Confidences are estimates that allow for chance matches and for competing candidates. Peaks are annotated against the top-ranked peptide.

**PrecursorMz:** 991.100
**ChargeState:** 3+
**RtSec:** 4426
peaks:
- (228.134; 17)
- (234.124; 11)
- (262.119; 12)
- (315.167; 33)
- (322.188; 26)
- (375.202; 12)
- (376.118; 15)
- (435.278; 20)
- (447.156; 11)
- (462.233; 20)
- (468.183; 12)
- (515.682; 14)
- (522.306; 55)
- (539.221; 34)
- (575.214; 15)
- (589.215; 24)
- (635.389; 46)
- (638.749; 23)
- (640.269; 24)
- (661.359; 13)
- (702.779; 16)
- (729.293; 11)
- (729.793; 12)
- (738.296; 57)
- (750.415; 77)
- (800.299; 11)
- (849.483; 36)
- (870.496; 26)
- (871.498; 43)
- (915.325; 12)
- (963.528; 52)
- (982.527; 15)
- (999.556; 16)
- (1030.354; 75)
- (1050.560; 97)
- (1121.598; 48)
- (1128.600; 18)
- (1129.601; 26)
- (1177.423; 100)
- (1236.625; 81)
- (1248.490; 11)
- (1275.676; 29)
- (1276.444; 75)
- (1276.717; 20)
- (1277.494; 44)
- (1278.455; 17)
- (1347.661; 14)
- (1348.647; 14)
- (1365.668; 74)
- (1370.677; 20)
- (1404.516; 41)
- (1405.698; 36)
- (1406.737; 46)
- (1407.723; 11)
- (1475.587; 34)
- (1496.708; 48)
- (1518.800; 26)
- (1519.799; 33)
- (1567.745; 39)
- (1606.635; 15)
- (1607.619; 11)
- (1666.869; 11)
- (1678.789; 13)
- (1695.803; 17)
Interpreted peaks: 322.188 -> y2; 522.306 -> y4; 635.389 -> y5; 750.415 -> y6; 849.483 -> y7; 963.528 -> y8; 1050.560 -> y9; 1121.598 -> y10; 1236.625 -> y11; 1365.668 -> y12; 1496.708 -> y13; 1567.745 -> y14; 1695.803 -> y15; 468.183 -> b5; 539.221 -> b6; 640.269 -> b7; 800.299 -> b8; 915.325 -> b9; 1030.354 -> b10; 515.682 -> b10++; 1177.423 -> b11; 589.215 -> b11++; 638.749 -> b12++; 702.779 -> b13++; 1475.587 -> b14; 738.296 -> b14++; 1606.635 -> b15; 1347.661 -> y12-H2O; 1348.647 -> y12-NH3; 1678.789 -> y15-NH3; 729.293 -> b14-H2O++; 228.134 -> int. VQ; 375.202 -> int. FVQ; 376.118 -> int. MED; 447.156 -> int. AMED; 729.793 -> b14-H2O++ iso1; 1607.619 -> b15 iso1
Rank 1: HDGSAATC[Carbamidomethyl]DDFVQAMEDASNVDLSLFR, probability 0.99
Share of listed intensity explained: 65%
Bond coverage: 20 of 26
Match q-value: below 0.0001
Species: Photorhabdus laumondii
Neutral mass: 2970.278 Da

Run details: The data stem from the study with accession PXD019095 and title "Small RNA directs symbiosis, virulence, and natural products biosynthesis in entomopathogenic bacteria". The origin of the sample is Photorhabdus laumondii. The proteins had been digested by trypsin. Spectra from Q Exactive.